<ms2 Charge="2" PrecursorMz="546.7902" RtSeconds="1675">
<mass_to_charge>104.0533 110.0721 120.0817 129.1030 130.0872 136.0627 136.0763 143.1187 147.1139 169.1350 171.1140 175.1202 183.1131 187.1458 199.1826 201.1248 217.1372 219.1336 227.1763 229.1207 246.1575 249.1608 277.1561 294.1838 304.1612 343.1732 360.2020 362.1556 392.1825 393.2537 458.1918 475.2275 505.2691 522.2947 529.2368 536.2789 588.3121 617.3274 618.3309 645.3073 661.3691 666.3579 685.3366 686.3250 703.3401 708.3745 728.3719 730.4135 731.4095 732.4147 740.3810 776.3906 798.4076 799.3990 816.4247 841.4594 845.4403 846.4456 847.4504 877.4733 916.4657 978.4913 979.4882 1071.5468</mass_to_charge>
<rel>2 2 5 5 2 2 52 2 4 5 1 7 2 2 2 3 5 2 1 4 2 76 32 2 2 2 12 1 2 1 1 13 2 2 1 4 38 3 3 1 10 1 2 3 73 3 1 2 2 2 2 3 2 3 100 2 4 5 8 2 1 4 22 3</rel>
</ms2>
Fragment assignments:
ion	m/z
y7	816.4247
a2	249.1608
y6	703.3401
imm(Y)	136.0763
y5	588.3121
b2	277.1561
y8	979.4882
y4	475.2275
y3	360.2020
y1	175.1202
ID internal	229.1207
ID-CO internal	201.1248
y7-NH3	799.3990
y2	246.1575
y7-H2O	798.4076
YID internal	392.1825
y6-H2O	685.3366
y3-NH3	343.1732
b4	505.2691
DLDN internal	458.1918
Best candidate: LYIDLDNAR (very strong, 99%)
Modified residues: none
Formula: C48H77N13O16
Mass error: +4.3 ppm
Explained intensity: 78%
Bond coverage: 8 of 8
Observed mass: 1091.566 Da

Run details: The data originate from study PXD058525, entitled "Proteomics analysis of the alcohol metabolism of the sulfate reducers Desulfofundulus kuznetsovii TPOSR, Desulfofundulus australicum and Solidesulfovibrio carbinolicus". Experimental condition: material: cells; genotype: wild type; treatment: electron donor: methanol; dose: 20 mM; medium: sulfate basal medium with cobalt and vitamin B12; time: mid-exponential phase. Protein cleavage by trypsin. Instrument: Orbitrap Exploris 480 (fragmentation by HCD).